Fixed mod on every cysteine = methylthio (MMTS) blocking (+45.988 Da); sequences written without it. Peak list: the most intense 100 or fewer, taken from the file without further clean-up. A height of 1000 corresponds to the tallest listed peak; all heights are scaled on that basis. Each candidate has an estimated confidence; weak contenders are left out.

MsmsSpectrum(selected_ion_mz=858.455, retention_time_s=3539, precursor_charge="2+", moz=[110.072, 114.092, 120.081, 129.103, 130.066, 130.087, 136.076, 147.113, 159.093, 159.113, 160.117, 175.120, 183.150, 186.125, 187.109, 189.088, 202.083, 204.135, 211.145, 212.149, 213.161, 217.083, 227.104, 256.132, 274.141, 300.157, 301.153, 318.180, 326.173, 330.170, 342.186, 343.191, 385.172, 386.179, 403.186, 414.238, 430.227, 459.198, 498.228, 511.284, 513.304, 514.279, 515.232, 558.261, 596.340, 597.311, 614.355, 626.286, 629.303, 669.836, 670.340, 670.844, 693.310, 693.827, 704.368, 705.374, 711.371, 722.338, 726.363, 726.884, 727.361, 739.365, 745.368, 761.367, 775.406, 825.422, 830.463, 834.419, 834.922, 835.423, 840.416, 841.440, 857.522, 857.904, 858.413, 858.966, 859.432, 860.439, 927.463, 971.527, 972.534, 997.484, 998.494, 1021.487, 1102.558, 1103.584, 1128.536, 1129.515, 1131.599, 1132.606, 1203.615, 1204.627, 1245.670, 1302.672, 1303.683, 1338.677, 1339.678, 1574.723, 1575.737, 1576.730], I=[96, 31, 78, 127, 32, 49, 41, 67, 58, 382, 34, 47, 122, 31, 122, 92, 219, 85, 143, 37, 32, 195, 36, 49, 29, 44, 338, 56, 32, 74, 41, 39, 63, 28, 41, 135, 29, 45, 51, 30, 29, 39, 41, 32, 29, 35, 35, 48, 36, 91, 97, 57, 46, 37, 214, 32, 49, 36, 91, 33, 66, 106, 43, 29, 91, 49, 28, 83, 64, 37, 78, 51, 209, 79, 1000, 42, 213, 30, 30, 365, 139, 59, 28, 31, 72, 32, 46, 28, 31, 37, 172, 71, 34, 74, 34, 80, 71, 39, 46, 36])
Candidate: SNVLVTMPVAPTMEVK
Reliability: firm
Formula: C75H130N18O23S2; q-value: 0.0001; Taxon: Saccharomyces cerevisiae; Neutral mass: 1714.895 Da; Order taken from the database: S1-N2, P8-V9, P11-V15
Peaks accounted for:
m/z 147.11: y1
m/z 704.37: y6
m/z 775.41: y7
m/z 971.53: y9
m/z 1102.56: y10
m/z 1203.62: y11
m/z 1302.67: y12
m/z 202.08: b2
m/z 301.15: b3
m/z 414.24: b4
m/z 513.30: b5
m/z 614.36: b6
m/z 129.10: y1-H2O
m/z 130.09: y1-NH3
m/z 596.34: b6-H2O
m/z 825.42: b8-NH3
m/z 558.26: internal PTMEV
m/z 597.31: internal PVAPTM
m/z 705.37: y6 iso1
m/z 972.53: y9 iso1
m/z 1204.63: y11 iso1
m/z 1303.68: y12 iso1

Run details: Sample source (organism): Saccharomyces cerevisiae. Sample conditions: material: mitochondria; method: Orbitrap Exploris 480, DDA positive mode. The digest was prepared with trypsin.